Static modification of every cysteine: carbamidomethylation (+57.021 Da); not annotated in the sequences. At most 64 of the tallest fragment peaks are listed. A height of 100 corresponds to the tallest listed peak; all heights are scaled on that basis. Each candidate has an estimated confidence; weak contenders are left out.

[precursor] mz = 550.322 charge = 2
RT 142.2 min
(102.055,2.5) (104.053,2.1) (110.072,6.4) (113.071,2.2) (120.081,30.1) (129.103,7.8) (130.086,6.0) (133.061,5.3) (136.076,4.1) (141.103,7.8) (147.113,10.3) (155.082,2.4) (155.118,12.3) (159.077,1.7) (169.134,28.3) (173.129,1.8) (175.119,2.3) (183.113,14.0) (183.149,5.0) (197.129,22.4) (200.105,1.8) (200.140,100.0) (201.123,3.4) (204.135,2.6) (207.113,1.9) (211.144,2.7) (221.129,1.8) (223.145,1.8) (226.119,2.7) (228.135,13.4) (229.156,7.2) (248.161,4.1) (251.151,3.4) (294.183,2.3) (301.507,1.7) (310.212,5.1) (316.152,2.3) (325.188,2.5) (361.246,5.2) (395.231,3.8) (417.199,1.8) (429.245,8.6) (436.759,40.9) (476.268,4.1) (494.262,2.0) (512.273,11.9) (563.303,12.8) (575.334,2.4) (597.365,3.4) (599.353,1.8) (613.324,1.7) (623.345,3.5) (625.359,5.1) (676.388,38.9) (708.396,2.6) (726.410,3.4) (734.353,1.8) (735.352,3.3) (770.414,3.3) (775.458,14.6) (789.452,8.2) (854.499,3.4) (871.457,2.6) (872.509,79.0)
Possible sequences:
  NIPVLSDLTK: high
Modified residues: none
Intensity explained: 74%
Cleavages seen: 8 of 9
Source protein: Thioredoxin-dependent peroxide reductase, mitochondrial (PRDX3, A0A8V0XEE4)
Observed mass: 1098.629 Da
Cleavage: one end was not made by the enzyme
Annotation: {"y1-H2O": 129.103, "y1-NH3": 130.086, "y1": 147.113, "internal-PV-CO": 169.134, "internal-LS-CO": 173.129, "internal-LS-H2O": 183.113, "internal-IP-CO": 183.149, "internal-PV": 197.129, "a2": 200.140, "internal-LS": 201.123, "internal-IP": 211.144, "b2": 228.135, "y2": 248.161, "internal-IPV": 310.212, "internal-LSD": 316.152, "b3": 325.188, "y3": 361.246, "internal-SDLT": 417.199, "y8++": 436.759, "y4": 476.268, "internal-PVLSD": 512.273, "y5": 563.303, "internal-PVLSDL": 625.359, "y6": 676.388, "y7": 775.458, "y8-H2O": 854.499, "y8": 872.509}

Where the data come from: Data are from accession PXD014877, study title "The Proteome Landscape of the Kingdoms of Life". Sample details: organism: Gallus gallus; fraction: high-pH fraction 7. The protease used was trypsin. Spectra were acquired by HCD fragmentation; the instrument was Q Exactive.